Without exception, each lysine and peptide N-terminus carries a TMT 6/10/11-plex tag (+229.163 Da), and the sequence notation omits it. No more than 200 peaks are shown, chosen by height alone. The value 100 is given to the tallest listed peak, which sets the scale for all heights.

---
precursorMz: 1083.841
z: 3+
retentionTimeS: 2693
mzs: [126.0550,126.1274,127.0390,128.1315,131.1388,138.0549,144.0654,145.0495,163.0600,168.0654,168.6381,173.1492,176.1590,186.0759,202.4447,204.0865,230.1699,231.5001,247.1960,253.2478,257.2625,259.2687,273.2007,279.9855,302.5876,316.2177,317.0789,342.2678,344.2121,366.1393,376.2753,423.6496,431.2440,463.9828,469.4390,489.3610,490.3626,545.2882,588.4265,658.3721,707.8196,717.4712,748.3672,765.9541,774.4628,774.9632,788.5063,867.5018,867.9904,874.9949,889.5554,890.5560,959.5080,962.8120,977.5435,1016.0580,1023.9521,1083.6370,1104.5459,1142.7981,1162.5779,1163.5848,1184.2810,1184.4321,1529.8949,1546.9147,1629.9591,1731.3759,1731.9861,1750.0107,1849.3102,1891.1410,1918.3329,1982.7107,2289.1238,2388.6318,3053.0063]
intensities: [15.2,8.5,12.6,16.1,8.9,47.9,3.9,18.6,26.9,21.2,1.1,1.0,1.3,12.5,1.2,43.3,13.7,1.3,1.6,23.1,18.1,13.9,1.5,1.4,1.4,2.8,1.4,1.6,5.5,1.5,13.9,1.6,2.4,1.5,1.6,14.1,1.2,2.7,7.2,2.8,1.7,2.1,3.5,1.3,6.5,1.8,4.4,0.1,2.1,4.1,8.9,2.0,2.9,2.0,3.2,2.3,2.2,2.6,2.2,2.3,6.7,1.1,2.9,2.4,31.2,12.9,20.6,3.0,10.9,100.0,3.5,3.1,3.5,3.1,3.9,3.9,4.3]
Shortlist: {"NSN(HexNAc2Hex8)ITAEVLK": 0.90}
Mods: an N-glycan of composition HexNAc2Hex8 on N3 | Explained intensity: 56% | Backbone bonds with an ion: 9 of 9 | Source protein: Cyclase-like protein 2 (KIW84_065898, A0A9D4WFZ1) | Residues the ladder does not order: none
Ions assigned: 1750.0107 = Y1; 138.0549 = oxonium HexNAc fragment; 204.0865 = oxonium HexNAc; 168.0654 = oxonium HexNAc-2H2O; 128.1315 = reporter; 489.3610 = y2; 376.2753 = y1; 230.1699 = tag ion; 1546.9147 = Y0; 186.0759 = oxonium HexNAc-H2O; 889.5554 = y6; 131.1388 = reporter; 126.1274 = reporter; 588.4265 = y3; 344.2121 = b1; 788.5063 = y5; 144.0654 = oxonium HexNAc fragment; 959.5080 = b7; 316.2177 = a1; 658.3721 = b4; 545.2882 = b3; 431.2440 = b2; 717.4712 = y4; 890.5560 = y6 13C; 366.1393 = oxonium HexHexNAc; 490.3626 = y2 13C

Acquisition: The sample was taken from Lathyrus oleraceus subsp. oleraceus. Protein isolate from pea seeds, TMT labelling, fractionation into 8 fractions per plex, LC-MS/MS on Q Exactive. Sample conditions: material: seed protein isolate. Protease: trypsin. Instrument used: Q Exactive.